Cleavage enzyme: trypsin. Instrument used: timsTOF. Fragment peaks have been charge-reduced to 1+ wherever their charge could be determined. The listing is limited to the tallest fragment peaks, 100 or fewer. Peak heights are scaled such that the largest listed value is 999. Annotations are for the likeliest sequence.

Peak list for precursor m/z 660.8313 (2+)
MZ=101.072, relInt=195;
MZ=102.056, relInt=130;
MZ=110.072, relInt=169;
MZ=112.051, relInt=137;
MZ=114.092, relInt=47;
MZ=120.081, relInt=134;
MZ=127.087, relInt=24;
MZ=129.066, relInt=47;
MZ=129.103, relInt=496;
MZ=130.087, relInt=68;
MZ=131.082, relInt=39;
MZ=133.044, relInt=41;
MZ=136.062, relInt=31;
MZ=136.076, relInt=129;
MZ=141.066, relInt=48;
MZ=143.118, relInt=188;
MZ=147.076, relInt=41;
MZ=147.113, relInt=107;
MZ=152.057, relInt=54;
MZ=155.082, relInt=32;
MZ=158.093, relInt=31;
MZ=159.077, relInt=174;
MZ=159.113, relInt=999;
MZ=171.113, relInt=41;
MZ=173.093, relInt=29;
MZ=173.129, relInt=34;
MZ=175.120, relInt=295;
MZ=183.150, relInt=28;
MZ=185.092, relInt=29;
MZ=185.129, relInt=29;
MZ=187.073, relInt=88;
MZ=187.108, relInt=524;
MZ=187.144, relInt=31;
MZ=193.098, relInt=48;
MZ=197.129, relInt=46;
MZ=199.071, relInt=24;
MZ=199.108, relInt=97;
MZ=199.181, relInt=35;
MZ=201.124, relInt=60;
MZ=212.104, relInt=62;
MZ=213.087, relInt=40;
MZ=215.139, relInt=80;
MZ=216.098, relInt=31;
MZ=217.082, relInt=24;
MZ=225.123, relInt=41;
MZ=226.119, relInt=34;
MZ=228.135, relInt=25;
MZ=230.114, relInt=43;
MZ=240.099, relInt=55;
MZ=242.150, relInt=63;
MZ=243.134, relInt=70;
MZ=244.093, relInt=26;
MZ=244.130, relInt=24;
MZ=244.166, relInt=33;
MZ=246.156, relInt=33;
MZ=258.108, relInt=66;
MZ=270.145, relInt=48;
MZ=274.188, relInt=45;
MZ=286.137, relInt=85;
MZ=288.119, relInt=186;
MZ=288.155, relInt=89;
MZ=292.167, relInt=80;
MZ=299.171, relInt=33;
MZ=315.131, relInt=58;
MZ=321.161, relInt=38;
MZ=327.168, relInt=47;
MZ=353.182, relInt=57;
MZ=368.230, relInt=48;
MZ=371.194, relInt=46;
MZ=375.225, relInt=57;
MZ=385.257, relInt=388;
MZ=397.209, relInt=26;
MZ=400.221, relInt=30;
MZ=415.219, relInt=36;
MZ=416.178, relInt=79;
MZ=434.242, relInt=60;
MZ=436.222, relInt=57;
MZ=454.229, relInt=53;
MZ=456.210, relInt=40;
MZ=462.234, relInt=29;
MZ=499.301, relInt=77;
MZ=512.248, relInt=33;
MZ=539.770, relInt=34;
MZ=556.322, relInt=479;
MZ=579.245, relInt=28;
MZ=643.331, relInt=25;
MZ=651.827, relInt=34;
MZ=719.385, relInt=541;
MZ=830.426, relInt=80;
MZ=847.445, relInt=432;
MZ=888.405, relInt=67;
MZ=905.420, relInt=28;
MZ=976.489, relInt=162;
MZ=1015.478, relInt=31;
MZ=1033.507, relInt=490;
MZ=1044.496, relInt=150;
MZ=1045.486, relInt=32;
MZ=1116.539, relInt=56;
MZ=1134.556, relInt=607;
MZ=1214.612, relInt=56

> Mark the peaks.
101.072 → Imm-Q
102.056 → Imm-E
131.082 → internal TG-CO
136.076 → Imm-Y
141.066 → internal TG-H2O
158.093 → y1-NH3
159.077 → internal TG
159.113 → a2
173.129 → internal VT-CO
175.120 → y1
187.073 → internal GE
187.108 → b2
201.124 → internal VT
212.104 → internal NP
230.114 → internal EQ-CO
240.099 → internal EQ-H2O
258.108 → internal EQ
270.145 → b3-H2O
288.119 → internal TGE
288.155 → b3
315.131 → internal GEQ
327.168 → b4-H2O
368.230 → y3-NH3
385.257 → y3
416.178 → internal TGEQ
456.210 → b5-H2O
499.301 → y4
556.322 → y5
651.827 → p-H2O^2
719.385 → y6
847.445 → y7
976.489 → y8
1033.507 → y9
1116.539 → y10-H2O
1134.556 → y10

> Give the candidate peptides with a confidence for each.
SVTGEQYGNPIR - 99%

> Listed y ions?
y1, y3, y4, y5, y6, y7, y8, y9 and y10.